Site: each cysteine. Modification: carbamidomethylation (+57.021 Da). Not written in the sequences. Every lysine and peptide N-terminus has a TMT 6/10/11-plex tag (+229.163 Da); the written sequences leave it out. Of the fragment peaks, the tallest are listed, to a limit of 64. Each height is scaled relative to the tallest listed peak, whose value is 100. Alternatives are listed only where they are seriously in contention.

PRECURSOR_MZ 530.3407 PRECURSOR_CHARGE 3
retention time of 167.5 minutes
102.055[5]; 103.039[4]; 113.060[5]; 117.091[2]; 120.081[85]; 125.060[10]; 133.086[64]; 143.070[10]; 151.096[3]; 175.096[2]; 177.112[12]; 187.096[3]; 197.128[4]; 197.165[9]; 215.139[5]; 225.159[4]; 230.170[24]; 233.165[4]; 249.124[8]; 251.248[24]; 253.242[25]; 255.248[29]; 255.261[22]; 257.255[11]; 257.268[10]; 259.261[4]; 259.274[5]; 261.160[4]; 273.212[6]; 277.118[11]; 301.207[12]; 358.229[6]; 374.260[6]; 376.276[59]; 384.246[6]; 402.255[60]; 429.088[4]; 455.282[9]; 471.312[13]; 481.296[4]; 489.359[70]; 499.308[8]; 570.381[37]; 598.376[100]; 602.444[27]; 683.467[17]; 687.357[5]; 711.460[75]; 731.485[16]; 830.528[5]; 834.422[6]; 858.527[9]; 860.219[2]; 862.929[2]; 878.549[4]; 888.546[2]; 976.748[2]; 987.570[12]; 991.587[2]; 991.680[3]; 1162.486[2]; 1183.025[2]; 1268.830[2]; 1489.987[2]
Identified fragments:
| m/z | ion |
|---|---|
| 376.276 | y1 |
| 489.359 | y2 |
| 602.444 | y3 |
| 731.485 | y4 |
| 878.549 | y5 |
| 301.207 | b1 |
| 402.255 | b2 |
| 499.308 | b3 |
| 598.376 | b4 |
| 711.460 | b5 |
| 858.527 | b6 |
| 987.570 | b7 |
| 384.246 | b2-H2O |
| 481.296 | b3-H2O |
| 273.212 | a1 |
| 374.260 | a2 |
| 471.312 | a3 |
| 570.381 | a4 |
| 683.467 | a5 |
| 830.528 | a6 |
| 197.128 | int PV |
| 233.165 | int LF-CO |
| 249.124 | int FE-CO |
| 261.160 | int LF |
| 277.118 | int FE |
| 102.055 | imm(E) |
| 120.081 | imm(F) |
| 230.170 | cleaved tag |
Interpretation: ATPVLFEILK 99%
Molecular formula: C71[13C]8H131N13[15N]2O18
Precursor error: -0.2 ppm
Matched intensity: 69%
Bond coverage: 9 of 9
Protein's organism: Cyprinodon variegatus
Observed mass: 1588.000 Da
Order not fixed by the main ion series: none

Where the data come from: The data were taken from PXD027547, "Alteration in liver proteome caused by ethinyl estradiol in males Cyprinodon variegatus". Sample source (organism): Cyprinodon variegatus. Sample details: run type: fraction series; material: liver; sex: male; TMT mix: 5 ethinyl estradiol 100 ng/L pools and 5 solvent control (DMSO) pools; time: 7 days exposure. Proteins were subjected to digestion with trypsin. The experiment used LTQ Orbitrap Elite as its mass spectrometer.